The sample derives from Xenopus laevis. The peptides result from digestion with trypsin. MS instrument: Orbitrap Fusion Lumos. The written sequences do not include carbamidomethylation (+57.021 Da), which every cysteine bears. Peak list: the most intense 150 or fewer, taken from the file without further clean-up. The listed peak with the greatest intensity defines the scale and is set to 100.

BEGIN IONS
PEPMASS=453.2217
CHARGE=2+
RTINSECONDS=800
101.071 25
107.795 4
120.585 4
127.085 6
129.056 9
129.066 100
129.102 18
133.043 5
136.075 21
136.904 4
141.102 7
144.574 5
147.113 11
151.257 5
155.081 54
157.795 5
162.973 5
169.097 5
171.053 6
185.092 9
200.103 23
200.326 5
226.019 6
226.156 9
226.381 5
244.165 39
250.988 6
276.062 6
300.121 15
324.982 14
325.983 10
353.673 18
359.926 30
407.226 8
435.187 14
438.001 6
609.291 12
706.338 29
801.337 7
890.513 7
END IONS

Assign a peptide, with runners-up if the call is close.
GAAPSDYPK (very high)

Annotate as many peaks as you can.
147.11 -> y1+ +K | 244.17 -> y2+ +P | 407.23 -> y3+ +Y | 609.29 -> y5+ +SD | 706.34 -> y6+ +P | 353.67 -> y6++ | 129.07 -> b2+ +GA | 200.10 -> b3+ +A | 129.10 -> y1-H2O+ | 226.16 -> y2-H2O+ | 101.07 -> a2+ | 141.10 -> internal-AP-CO | 169.10 -> internal-AP | 185.09 -> internal-PS | 300.12 -> internal-PSD | 136.08 -> imm Y

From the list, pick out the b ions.
b2 and b3.